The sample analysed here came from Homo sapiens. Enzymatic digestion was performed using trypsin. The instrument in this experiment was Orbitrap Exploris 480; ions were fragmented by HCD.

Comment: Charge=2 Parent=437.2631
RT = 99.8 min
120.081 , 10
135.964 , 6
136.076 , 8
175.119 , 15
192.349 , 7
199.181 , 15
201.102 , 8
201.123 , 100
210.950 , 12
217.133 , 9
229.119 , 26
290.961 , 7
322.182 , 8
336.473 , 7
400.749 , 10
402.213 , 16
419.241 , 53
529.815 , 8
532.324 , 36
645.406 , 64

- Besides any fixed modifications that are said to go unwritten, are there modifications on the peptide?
  No modifications to list.

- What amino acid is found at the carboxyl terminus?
  Arginine (R)

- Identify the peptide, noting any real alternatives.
  DIILPFR
Assignment confidence: 99%

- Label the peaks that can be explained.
  120.081 -> imm. F, 175.119 -> y1+, 201.123 -> a2+, 229.119 -> b2+, 402.213 -> y3-NH3+, 419.241 -> y3+, 532.324 -> y4+, 645.406 -> y5+

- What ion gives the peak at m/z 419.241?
  At m/z 419.241 the ion is y3+, which denotes the last 3 residues (PFR), charge 1+.